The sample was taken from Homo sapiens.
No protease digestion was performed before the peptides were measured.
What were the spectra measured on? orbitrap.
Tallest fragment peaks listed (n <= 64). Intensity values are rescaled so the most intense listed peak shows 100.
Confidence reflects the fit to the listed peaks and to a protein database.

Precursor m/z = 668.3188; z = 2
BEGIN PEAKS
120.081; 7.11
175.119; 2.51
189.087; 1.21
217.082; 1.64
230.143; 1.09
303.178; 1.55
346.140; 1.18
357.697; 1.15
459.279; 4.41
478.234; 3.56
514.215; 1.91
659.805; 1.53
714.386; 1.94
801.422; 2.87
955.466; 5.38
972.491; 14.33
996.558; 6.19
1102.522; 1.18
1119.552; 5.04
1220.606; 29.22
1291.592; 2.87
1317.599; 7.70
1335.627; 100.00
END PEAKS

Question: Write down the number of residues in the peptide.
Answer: It has 11 residues.

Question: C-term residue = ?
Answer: Residue: arginine (R).

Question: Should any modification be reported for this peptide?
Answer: No, nothing to report.

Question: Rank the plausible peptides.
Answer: DTFPTEADRQR
Confidence: 99%
Could also be: n/a

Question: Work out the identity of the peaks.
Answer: 120.08 (immonium F); 175.12 (y1); 189.09 (a2); 217.08 (b2); 303.18 (y2); 346.14 (b3-H2O); 459.28 (y3); 478.23 (y8-NH3^2); 514.22 (int. PTEAD); 659.81 (precursor-NH3^2); 955.47 (y8-NH3); 972.49 (y8); 1102.52 (y9-NH3); 1119.55 (y9); 1220.61 (y10); 1335.63 (precursor)